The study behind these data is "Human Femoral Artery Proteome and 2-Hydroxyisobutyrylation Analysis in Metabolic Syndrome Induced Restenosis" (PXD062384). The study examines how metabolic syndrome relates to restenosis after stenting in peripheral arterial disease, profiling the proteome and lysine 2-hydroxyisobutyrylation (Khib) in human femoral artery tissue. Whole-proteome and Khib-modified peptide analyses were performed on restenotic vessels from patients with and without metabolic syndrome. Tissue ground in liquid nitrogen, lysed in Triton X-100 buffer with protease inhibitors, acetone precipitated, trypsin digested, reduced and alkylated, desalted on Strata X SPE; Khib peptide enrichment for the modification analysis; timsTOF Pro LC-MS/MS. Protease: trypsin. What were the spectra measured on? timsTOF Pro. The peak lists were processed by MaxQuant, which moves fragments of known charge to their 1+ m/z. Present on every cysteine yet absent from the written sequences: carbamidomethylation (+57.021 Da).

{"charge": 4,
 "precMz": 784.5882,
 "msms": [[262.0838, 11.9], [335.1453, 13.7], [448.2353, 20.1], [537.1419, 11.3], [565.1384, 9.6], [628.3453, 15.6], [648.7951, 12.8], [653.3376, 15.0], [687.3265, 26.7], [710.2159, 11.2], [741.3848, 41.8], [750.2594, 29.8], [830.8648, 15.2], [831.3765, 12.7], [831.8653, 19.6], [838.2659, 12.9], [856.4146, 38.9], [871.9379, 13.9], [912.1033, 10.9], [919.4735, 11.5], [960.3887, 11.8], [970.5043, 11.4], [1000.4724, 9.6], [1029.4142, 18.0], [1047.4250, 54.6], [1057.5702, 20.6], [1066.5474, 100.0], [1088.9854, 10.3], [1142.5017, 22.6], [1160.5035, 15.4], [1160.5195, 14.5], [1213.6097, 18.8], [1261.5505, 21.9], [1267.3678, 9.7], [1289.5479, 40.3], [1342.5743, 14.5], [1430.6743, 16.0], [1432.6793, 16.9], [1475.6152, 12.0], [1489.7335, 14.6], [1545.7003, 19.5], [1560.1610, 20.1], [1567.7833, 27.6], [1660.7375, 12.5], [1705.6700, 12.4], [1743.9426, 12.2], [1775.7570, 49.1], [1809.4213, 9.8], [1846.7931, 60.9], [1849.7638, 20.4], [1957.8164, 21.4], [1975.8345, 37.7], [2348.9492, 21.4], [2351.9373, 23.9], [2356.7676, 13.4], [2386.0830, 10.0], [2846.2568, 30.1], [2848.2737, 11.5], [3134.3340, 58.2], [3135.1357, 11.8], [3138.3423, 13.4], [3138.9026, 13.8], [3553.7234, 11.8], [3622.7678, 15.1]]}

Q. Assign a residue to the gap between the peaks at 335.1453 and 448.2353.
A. The distance between the peaks is 113.0900, which fits the residue mass of leucine or isoleucine (L/I), 113.0841.

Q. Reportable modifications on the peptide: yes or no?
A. Yes, this peptide carries deamidation on N15.

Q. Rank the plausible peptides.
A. CEDCGKPLSIEADDN(deam)GCFPLDGHVLCR
Posterior probability: 0.98
Alternatives: n/a

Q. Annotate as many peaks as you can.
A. 335.1453 y2 | 448.2353 y3 | 741.3848 y6 | 856.4146 y7 | 1066.5474 y9 | 1213.6097 y10 | 687.3265 y11++ | 1430.6743 y12 | 1545.7003 y13 | 1660.7375 y14 | 830.8648 y14++ | 1775.7570 y15 | 1846.7931 y16 | 1975.8345 y17 | 2386.0830 y21 | 2846.2568 y25 | 565.1384 b4 | 750.2594 b6 | 960.3887 b8 | 1047.4250 b9 | 1160.5035 b10 | 1289.5479 b11 | 1475.6152 b13 | 1705.6700 b15 | 1957.8164 y17-H2O | 1029.4142 b9-H2O | 1142.5017 b10-H2O | 1342.5743 b12-H2O | 262.0838 a2 | 537.1419 a4 | 1261.5505 a11

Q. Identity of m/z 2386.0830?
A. m/z 2386.0830: y21, the last 21 residues (PLSIEADDNGCFPLDGHVLCR), charge 1+.

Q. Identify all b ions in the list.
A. b4, b6, b8, b9, b10, b11, b13 and b15.

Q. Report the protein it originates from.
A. Zyxin (ZYX, Q15942), residues 537 to 563.